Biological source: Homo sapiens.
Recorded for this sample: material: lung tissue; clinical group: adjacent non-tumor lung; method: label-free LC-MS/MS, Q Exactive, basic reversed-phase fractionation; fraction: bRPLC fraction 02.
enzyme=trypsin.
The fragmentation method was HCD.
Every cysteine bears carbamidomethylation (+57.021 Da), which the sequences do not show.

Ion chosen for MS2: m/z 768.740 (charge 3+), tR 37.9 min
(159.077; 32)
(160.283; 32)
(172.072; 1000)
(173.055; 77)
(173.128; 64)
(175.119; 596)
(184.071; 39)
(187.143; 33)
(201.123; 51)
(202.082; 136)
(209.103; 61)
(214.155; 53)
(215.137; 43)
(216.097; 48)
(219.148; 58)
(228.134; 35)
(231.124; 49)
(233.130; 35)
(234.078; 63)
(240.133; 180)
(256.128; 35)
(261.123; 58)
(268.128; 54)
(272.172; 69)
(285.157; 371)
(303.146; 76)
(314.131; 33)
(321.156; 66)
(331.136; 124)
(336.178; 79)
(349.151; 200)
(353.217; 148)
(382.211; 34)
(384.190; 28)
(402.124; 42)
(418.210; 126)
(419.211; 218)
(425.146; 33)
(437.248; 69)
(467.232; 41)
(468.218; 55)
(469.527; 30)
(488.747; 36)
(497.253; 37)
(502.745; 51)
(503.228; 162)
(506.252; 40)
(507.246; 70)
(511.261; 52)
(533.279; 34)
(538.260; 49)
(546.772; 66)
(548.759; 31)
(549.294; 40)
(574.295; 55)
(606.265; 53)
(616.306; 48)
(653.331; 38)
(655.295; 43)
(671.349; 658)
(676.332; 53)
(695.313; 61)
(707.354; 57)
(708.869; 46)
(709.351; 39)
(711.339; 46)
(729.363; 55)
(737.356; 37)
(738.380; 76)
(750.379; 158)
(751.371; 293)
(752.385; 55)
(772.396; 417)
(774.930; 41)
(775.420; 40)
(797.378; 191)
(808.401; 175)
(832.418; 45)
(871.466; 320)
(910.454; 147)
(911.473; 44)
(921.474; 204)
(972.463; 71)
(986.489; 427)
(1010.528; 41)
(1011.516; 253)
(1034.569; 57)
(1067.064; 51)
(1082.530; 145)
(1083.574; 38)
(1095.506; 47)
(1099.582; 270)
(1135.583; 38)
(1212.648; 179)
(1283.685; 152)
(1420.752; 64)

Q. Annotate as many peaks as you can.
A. 175.119 y1 +R, 574.295 y5, 671.349 y6 +P, 336.178 y6^2+, 772.396 y7 +T, 871.466 y8 +V, 986.489 y9 +D, 1099.582 y10 +L, 1420.752 y13 +HAL, 774.930 y14^2+ +K, 1010.528 y18^2+, 1067.064 y19^2+ +I, 172.072 b1 +(carb)-Q, 285.157 b2 +I, 511.261 b8^2+, 546.772 b9^2+ +A, 653.331 y6-H2O, 268.128 b2-NH3, 502.745 b8-NH3^2+, 538.260 b9-NH3^2+, 173.128 internal VT-CO, 201.123 internal VT, 209.103 internal HA, 382.211 internal PNAV, 384.190 internal TPNA

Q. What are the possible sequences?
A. (carb)-QIIDQDKHALLDVTPNAVDR, 99%

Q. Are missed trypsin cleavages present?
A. missed=1; after K7.

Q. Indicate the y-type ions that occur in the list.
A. y1, y5, y6, y7, y8, y9, y10, y13, y14, y18 and y19.

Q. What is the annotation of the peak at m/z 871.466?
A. mz=871.466; ion=y8; description=the last 8 residues (VTPNAVDR), charge 1+